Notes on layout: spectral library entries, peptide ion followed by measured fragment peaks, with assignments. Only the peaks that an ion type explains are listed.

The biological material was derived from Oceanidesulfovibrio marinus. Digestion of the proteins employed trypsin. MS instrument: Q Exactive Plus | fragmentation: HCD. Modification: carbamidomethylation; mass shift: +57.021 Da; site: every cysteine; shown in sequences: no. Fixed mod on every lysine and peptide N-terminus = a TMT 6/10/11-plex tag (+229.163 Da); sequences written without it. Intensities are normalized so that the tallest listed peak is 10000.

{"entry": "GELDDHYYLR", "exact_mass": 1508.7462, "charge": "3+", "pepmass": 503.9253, "mz_values": [102.055, 110.072, 112.087, 136.076, 158.092, 175.119, 225.098, 230.170, 253.093, 271.176, 288.203, 376.197, 388.239, 416.233, 424.706, 433.711, 439.712, 448.719, 451.265, 497.919, 529.317, 530.250, 614.327, 644.344, 751.388, 759.370], "intensity_values": [749, 10000, 581, 2395, 1402, 6192, 778, 3067, 1585, 601, 788, 2274, 655, 1797, 565, 1418, 511, 2047, 3584, 1276, 731, 528, 5696, 3013, 567, 4528], "label": ["immonium E", "immonium H", "immonium R-NH3", "immonium Y", "y1-NH3", "y1", "int DH-CO", "tag ion", "int DH", "y2-NH3", "y2", "y5²⁺", "a2", "b2", "y6-H2O²⁺", "y6²⁺", "b6-H2O²⁺", "b6²⁺", "y3", "precursor-H2O³⁺", "b3", "b7²⁺", "y4", "b4", "y5", "b5"]}
Estimated probability: 99%